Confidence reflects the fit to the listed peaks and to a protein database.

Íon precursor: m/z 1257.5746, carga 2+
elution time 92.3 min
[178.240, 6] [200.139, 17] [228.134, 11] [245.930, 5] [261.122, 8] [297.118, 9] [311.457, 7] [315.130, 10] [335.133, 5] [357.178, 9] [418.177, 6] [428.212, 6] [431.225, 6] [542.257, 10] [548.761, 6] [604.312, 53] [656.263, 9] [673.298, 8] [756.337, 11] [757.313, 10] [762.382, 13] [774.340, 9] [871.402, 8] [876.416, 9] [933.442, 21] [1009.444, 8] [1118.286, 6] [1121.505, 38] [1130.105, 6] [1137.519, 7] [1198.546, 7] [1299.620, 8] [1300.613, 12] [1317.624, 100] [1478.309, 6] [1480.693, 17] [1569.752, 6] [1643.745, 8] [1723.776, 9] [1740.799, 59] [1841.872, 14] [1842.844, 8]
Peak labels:
604.312  y5
762.382  y7
876.416  y8
933.442  y9
1121.505  y11
1317.624  y13
1480.693  y14
1643.745  y15
1740.799  y16
1841.872  y17
228.134  b2
357.178  b3
542.257  b5
673.298  b6
774.340  b7
871.402  b8
1299.620  y13-H2O
1300.613  y13-NH3
1723.776  y16-NH3
656.263  b6-NH3
756.337  b7-H2O
757.313  b7-NH3
200.139  a2
261.122  internal PY
297.118  internal EGQ-H2O
315.130  internal EGQ
418.177  internal GQMT
428.212  internal IEGQ
Leading candidate: NIEGQMTPYYPVGMGNGTPC(+57.02)SLK
Posterior probability: 99%
Alternative assignments: -
Chemical formula: C108H168N28O35S3
Explained intensity: 85%
Bond coverage: 13 of 22
Neutral mass: 2513.135 Da
Residues whose order the peaks leave open: N1-I2, G4-Q5, P11-V12, G13-M14, G17-T18, P19-K23

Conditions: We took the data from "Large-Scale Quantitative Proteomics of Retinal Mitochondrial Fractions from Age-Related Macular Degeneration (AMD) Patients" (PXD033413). The specimen is from Homo sapiens. Sample details: material: retinal pigment epithelium, organelle-enriched fraction; clinical group: early AMD (Minnesota Grading System stage 2). Digest: trypsin. Spectra from Orbitrap Fusion Lumos.